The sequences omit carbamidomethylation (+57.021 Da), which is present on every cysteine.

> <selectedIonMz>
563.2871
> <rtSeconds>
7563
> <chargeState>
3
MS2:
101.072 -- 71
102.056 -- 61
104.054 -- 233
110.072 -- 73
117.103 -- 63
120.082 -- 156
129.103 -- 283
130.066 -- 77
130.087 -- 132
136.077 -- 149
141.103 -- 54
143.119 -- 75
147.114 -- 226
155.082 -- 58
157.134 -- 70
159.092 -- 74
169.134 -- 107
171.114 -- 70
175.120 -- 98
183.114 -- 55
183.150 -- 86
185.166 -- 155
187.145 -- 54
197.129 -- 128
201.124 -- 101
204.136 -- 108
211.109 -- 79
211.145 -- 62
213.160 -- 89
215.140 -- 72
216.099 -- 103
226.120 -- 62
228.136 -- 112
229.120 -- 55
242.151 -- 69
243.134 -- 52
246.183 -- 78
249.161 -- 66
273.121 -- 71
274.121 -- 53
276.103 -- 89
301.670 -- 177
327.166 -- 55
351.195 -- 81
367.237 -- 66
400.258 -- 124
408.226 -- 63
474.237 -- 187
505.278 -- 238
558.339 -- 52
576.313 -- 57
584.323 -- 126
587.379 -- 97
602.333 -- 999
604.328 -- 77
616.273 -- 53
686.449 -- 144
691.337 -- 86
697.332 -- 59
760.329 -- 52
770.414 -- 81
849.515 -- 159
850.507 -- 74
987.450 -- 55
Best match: VQDSWVTNGVPPGFGK
Chance of being right: 0.99
Modified residues: none | Molecular formula: C77H114N20O23 | Explained intensity: 44% | Source protein: Dimethylglycine dehydrogenase, mitochondrial (DMGDH, Q9UI17) | Residues: 320-335 | Order not shown by the fragments: V1-Q2, D3-W5, V6-G9, G13-F14
Explained peaks:
  101.072 imm Q
  120.082 imm F
  129.103 y1-H2O
  130.087 y1-NH3
  147.114 y1
  159.092 imm W
  204.136 y2
  211.109 b2-NH3
  228.136 b2
  273.121 int(TNG)
  301.670 y6^2
  408.226 y4
  474.237 int(SWVT)
  505.278 y5
  602.333 y6
  616.273 b5
  697.332 b6-H2O
  987.450 b9

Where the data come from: Biological source: Homo sapiens. Recorded for this sample: method: Q Exactive, LC-MS/MS. The peptides result from digestion with trypsin. The technique used to fragment the peptides was HCD.